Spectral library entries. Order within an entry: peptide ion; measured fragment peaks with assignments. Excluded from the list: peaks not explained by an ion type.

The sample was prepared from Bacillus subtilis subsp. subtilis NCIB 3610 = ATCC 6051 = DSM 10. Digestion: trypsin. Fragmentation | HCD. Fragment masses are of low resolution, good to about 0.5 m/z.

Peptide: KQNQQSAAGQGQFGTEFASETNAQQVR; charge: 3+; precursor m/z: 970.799
1104.65(57) y10 M+1
1103.49(65) y10
1041.46(19) b10
1033.64(74) y9 M+1
1032.47(100) y9
945.34(25) y8
913.36(16) b9
857.36(13) b8 M+1
856.31(28) b8
839.28(11) b8-NH3
821.94(16) b16-H2O²⁺
817.43(20) y7 M+1
816.38(73) y7
786.36(14) b7 M+1
785.32(28) b7
768.29(12) b7-NH3
716.35(13) y6 M+1
715.33(34) y6
687.38(13) b13²⁺
627.25(12) b5
610.29(11) b5-NH3
602.36(13) y5 M+1
601.29(33) y5
549.89(18) b11²⁺
530.25(34) y4
499.19(12) b4
482.24(12) b4-NH3
402.27(24) y3
371.14(19) b3
354.15(18) b3-NH3
314.12(12) b5²⁺
274.18(20) y2
257.11(20) b2
Reliability: high

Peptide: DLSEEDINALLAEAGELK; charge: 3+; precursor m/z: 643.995
1128.59(10) y11
987.33(30) b9
943.48(17) y9
830.41(67) y8
802.33(14) b7
718.35(47) y7 M+1
717.29(97) y7
689.11(15) b6
671.14(9) b6-H2O
647.29(14) y6 M+1
646.29(45) y6
574.13(12) b5
518.17(13) y5 M+1
517.20(37) y5
494.34(10) b9²⁺
446.18(23) y4
427.16(9) b4-H2O
415.67(11) y8²⁺
371.14(12) y3-H2O
316.20(9) b3
298.10(10) b3-H2O
260.18(22) y2
229.12(35) b2
201.11(100) a2
Reliability: high

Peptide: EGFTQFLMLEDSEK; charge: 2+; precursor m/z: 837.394
1111.43(70) y9
964.32(63) y8
851.24(100) y7
720.27(92) y6
692.22(48) b6-H2O
607.11(75) y5
545.11(39) b5-H2O
478.11(71) y4
417.17(82) b4-H2O or y7-H2O²⁺
363.14(64) y3
334.15(37) b3
316.09(37) b3-H2O
258.05(37) y2-H2O
Reliability: high

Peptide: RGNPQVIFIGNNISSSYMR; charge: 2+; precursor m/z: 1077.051
1196.58(25) b11
1111.43(22) y10-NH3
1026.62(29) b9 M+1
1025.55(72) b9
997.55(33) a9
913.56(23) b8 M+1
912.51(48) b8
765.35(100) b7
748.38(29) b7-NH3
737.50(55) a7
713.22(38) y6-NH3
652.26(71) b6
643.24(25) y5
635.29(30) b6-NH3
624.20(40) a6
556.17(40) y4
553.21(39) b5
469.17(26) y3
452.13(41) y3-NH3
328.16(87) b3
311.20(34) b3-NH3
306.10(25) y2
300.14(25) a3
289.12(64) y2-NH3
Reliability: high

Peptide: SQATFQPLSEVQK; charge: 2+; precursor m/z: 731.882
1177.45(9) y10 M+1
1176.57(12) y10
1076.59(9) y9 M+1
1075.44(18) y9
801.42(17) y7 M+1
800.45(100) y7
590.45(19) y5
517.20(10) b5-H2O
503.28(10) y4
388.19(14) b4
374.12(11) y3
370.27(24) b4-H2O
287.07(31) b3
275.08(12) y2
258.15(12) y2-NH3
257.18(9) y2-H2O
216.12(76) b2
Reliability: high